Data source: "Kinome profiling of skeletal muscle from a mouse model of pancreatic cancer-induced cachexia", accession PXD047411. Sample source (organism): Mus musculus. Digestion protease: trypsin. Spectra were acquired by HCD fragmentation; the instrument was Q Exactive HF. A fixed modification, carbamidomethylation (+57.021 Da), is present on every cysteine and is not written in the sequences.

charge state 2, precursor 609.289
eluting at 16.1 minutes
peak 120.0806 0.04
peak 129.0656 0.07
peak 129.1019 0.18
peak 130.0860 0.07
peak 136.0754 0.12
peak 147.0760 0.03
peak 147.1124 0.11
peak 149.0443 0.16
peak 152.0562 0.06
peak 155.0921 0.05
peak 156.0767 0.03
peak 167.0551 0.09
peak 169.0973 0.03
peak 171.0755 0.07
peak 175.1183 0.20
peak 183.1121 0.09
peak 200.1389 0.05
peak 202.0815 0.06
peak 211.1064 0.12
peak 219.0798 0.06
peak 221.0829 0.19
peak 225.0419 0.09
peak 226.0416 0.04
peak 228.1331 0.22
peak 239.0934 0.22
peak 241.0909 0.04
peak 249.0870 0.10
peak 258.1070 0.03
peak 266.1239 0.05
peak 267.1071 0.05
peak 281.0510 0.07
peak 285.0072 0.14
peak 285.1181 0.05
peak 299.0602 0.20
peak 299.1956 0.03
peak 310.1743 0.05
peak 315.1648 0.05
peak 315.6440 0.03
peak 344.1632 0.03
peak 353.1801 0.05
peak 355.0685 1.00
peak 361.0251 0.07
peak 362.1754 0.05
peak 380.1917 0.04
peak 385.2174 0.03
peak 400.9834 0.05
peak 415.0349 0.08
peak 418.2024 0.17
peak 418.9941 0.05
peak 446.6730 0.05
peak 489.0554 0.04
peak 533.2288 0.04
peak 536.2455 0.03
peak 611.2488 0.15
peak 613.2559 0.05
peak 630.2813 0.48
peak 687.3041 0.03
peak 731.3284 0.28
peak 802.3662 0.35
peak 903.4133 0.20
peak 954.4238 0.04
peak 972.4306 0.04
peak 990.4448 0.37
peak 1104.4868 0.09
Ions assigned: 175.12 -> y1 +R; 418.20 -> y3 +QD; 533.23 -> y4 +D; 630.28 -> y5 +P; 315.64 -> y5^2+; 731.33 -> y6 +T; 802.37 -> y7 +A; 903.41 -> y8 +T; 990.44 -> y9 +S; 1104.49 -> y10 +N; 228.13 -> b2 +IN; 315.16 -> b3 +S; 613.26 -> y5-NH3; 972.43 -> y9-H2O; 211.11 -> b2-NH3; 200.14 -> a2
Assignment: INSTATPDQDR, 0.99
Modified residues: none
Elemental formula: C48H80N16O21
Monoisotopic mass: 1216.5684 Da
Bonds covered: 9 of 10
Source protein: STE20-like serine/threonine-protein kinase (Slk, O54988)
Neutral mass: 1216.563 Da
Residues the ladder does not order: Q9-D10